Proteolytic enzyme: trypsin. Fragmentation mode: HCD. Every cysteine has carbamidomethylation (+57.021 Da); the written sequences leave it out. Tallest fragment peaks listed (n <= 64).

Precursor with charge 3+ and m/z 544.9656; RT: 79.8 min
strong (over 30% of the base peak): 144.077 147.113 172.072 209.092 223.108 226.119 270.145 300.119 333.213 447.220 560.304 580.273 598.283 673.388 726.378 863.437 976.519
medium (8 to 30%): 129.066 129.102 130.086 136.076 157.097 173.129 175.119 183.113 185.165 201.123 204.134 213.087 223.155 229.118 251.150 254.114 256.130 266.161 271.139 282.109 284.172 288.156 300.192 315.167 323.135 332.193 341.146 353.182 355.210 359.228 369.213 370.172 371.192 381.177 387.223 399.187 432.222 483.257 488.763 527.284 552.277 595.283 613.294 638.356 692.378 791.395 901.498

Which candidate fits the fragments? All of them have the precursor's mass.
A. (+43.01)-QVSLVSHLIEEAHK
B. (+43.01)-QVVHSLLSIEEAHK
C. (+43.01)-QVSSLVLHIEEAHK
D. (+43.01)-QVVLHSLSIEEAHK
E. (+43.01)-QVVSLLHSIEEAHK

C - (+43.01)-QVSSLVLHIEEAHK. Matched fragment ions of the b and y series: 10 for A, 7 for B, 12 for C, 7 for D and 7 for E.

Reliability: 99%
Ions assigned: 147.113 is y1 | 284.172 is y2 | 355.210 is y3 | 613.294 is y5 | 726.378 is y6 | 863.437 is y7 | 432.222 is y7²⁺ | 976.519 is y8 | 488.763 is y8²⁺ | 638.356 is y11²⁺ | 172.072 is b1 | 271.139 is b2 | 129.102 is y1-H2O | 130.086 is y1-NH3 | 266.161 is y2-H2O | 595.283 is y5-H2O | 254.114 is b2-NH3 | 341.146 is b3-NH3 | 144.077 is a1 | 270.145 is int SSL-H2O | 288.156 is int SSL | 300.192 is int SLV | 387.223 is int VSSL